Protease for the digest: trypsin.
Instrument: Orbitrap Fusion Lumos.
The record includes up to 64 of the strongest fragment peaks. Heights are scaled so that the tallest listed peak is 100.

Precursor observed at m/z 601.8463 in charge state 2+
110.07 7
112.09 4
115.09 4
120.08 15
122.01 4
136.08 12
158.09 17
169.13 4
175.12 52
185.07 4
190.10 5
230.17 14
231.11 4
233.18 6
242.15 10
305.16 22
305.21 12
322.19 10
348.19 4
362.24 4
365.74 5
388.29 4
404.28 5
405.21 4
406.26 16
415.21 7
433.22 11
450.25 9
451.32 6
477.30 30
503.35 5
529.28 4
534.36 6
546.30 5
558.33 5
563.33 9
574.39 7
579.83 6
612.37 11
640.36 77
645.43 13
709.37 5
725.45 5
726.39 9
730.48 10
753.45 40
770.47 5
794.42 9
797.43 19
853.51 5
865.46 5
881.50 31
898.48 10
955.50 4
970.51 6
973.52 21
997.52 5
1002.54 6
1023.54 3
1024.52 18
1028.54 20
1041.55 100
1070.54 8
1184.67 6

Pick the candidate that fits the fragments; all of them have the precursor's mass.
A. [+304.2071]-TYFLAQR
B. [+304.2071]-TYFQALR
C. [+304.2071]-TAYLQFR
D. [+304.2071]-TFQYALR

C = [+304.2071]-TAYLQFR. The matched b and y ions number 3 for A, 3 for B, 11 for C and 3 for D.

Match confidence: confident, 99%
What each peak is:
* 175.12 = y1
* 322.19 = y2
* 450.25 = y3
* 563.33 = y4
* 726.39 = y5
* 797.43 = y6
* 406.26 = b1
* 477.30 = b2
* 640.36 = b3
* 753.45 = b4
* 881.50 = b5
* 158.09 = y1-NH3
* 305.16 = y2-NH3
* 433.22 = y3-NH3
* 546.30 = y4-NH3
* 709.37 = y5-NH3
* 612.37 = a3
* 725.45 = a4
* 853.51 = a5
* 242.15 = internal LQ
* 348.19 = internal AYL
* 405.21 = internal YLQ
* 112.09 = Imm-R-NH3
* 120.08 = Imm-F
* 136.08 = Imm-Y
* 305.21 = intact tag